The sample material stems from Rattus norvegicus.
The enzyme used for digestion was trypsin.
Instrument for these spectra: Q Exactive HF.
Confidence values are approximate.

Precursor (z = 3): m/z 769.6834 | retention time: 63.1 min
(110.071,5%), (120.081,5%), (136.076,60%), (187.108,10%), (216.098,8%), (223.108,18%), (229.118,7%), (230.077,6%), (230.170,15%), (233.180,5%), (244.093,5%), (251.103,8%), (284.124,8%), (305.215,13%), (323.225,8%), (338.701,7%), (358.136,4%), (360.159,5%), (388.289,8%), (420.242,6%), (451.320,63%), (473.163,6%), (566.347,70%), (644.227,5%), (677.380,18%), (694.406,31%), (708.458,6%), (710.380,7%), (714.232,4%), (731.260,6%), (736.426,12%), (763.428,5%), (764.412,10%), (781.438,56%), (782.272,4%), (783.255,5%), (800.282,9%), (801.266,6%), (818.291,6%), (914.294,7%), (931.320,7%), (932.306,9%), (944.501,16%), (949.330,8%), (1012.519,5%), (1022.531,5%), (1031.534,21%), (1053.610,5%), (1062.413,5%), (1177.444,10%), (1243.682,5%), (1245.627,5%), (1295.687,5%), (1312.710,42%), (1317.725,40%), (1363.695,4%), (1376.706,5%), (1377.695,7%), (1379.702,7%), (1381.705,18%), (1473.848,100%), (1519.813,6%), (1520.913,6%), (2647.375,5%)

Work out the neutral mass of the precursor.
That works out to 2306.028 Da: (m/z − 1.00728) × 3.

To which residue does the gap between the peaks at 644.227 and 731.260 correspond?
The step is 87.033; serine (S) has residue mass 87.032 and matches it.

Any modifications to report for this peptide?
Yes. Modification list: a TMTpro tag on K18.

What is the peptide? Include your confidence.
NDQDGNSSMIDVSYSQDK[+304.2071], almost certain, 99%

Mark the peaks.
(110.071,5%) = ?, (120.081,5%) = ?, (136.076,60%) = imm(Y), (187.108,10%) = internal VS, (216.098,8%) = internal SQ, (223.108,18%) = internal SY-CO, (229.118,7%) = internal ID, (230.077,6%) = b2, (230.170,15%) = ?, (233.180,5%) = ?, (244.093,5%) = internal DQ, (251.103,8%) = internal SY, (284.124,8%) = ?, (305.215,13%) = cleaved tag, (323.225,8%) = ?, (338.701,7%) = y3-H2O++, (358.136,4%) = b3, (360.159,5%) = internal MID, (388.289,8%) = ?, (420.242,6%) = ?, (451.320,63%) = y1, (473.163,6%) = b4, (566.347,70%) = y2, (644.227,5%) = b6, (677.380,18%) = y3-NH3, (694.406,31%) = y3, (708.458,6%) = ?, (710.380,7%) = ?, (714.232,4%) = b7-NH3, (731.260,6%) = b7, (736.426,12%) = ?, (763.428,5%) = y4-H2O, (764.412,10%) = y4-NH3, (781.438,56%) = y4, (782.272,4%) = ?, (783.255,5%) = ?, (800.282,9%) = b8-H2O, (801.266,6%) = b8-NH3, (818.291,6%) = b8, (914.294,7%) = ?, (931.320,7%) = b9-H2O, (932.306,9%) = b9-NH3, (944.501,16%) = y5, (949.330,8%) = b9, (1012.519,5%) = ?, (1022.531,5%) = ?, (1031.534,21%) = y6, (1053.610,5%) = ?, (1062.413,5%) = b10, (1177.444,10%) = b11, (1243.682,5%) = ?, (1245.627,5%) = y8, (1295.687,5%) = ?, (1312.710,42%) = ?, (1317.725,40%) = ?, (1363.695,4%) = ?, (1376.706,5%) = ?, (1377.695,7%) = ?, (1379.702,7%) = ?, (1381.705,18%) = ?, (1473.848,100%) = ?, (1519.813,6%) = ?, (1520.913,6%) = ?, (2647.375,5%) = ?